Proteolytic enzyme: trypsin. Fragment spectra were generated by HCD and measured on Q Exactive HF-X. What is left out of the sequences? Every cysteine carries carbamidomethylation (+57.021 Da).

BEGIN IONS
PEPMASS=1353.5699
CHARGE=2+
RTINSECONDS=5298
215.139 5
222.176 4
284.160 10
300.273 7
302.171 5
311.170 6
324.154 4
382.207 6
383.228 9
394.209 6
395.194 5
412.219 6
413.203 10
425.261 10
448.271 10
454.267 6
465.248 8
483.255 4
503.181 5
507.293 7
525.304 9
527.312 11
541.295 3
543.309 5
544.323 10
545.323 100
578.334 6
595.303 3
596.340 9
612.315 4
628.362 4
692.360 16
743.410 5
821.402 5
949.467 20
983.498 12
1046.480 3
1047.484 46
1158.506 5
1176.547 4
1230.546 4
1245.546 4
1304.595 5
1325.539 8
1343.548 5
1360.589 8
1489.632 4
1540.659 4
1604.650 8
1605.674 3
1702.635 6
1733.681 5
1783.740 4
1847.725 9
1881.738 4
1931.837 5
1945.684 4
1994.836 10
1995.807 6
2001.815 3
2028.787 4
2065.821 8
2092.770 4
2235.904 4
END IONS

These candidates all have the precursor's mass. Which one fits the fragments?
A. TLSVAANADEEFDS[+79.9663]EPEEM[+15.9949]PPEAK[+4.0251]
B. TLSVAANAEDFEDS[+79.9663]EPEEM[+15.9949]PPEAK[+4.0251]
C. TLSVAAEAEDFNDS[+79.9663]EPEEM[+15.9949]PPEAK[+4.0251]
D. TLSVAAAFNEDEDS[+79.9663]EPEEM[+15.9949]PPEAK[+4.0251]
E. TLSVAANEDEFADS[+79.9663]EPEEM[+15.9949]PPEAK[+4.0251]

TLSVAAAFNEDEDS[+79.9663]EPEEM[+15.9949]PPEAK[+4.0251], option D.

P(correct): 99%
Peak assignments:
| m/z | ion |
|---|---|
| 215.139 | b(2) |
| 222.176 | y(2) |
| 284.160 | b(3)-H2O |
| 302.171 | b(3) |
| 324.154 | int(PPE) |
| 383.228 | b(4)-H2O |
| 395.194 | int(PPEA) |
| 448.271 | y(4) |
| 454.267 | b(5)-H2O |
| 503.181 | int(PEEM[+15.9949]) |
| 525.304 | b(6)-H2O |
| 527.312 | y(5)-H2O |
| 543.309 | b(6) |
| 545.323 | y(5) |
| 596.340 | b(7)-H2O |
| 628.362 | y(6)-CH4SO |
| 692.360 | y(6) |
| 743.410 | b(8)-H2O |
| 821.402 | y(7) |
| 983.498 | y(9)-CH4SO |
| 1047.484 | y(9) |
| 1158.506 | y(10)-H2O |
| 1176.547 | y(10) |
| 1230.546 | b(12)-H2O |
| 1245.546 | y(11)-H3PO4 |
| 1304.595 | precursor-H3PO4²⁺ |
| 1325.539 | y(11)-H2O |
| 1343.548 | y(11) |
| 1360.589 | y(12)-H3PO4 |
| 1489.632 | y(13)-H3PO4 |
| 1604.650 | y(14)-H3PO4 |
| 1702.635 | y(14) |
| 1733.681 | y(15)-H3PO4 |
| 1847.725 | y(16)-H3PO4 |
| 1945.684 | y(16) |
| 1994.836 | y(17)-H3PO4 |
| 2028.787 | y(17)-CH4SO |
| 2065.821 | y(18)-H3PO4 |
| 2092.770 | y(17) |